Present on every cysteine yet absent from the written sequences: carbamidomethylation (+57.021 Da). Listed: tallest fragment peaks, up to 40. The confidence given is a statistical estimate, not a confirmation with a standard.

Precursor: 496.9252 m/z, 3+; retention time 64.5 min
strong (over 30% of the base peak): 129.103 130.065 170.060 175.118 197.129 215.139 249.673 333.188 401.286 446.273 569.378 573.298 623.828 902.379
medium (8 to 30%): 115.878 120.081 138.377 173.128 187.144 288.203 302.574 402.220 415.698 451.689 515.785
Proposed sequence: EITDNLPDAPLIR with a sodium ion in place of a proton (+21.982 Da) (unlocalised)
Confidence: 0.90
Protein's organism: Aspergillus brasiliensis
Measured neutral mass: 1487.754 Da
Peak assignments: y1+ = 175.118; a2+ = 215.139; y4++ = 249.673; y2+ = 288.203; y3+ = 401.286; y7++ = 402.220; y9++ = 515.785; y5+ = 569.378; y10++ = 573.298; y11++ = 623.828; b8-H2O+ = 902.379

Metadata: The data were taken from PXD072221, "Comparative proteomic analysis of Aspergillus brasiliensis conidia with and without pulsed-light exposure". The sample derives from Aspergillus brasiliensis CBS 101740. Digestion protease: trypsin. The instrument used was Q Exactive HF.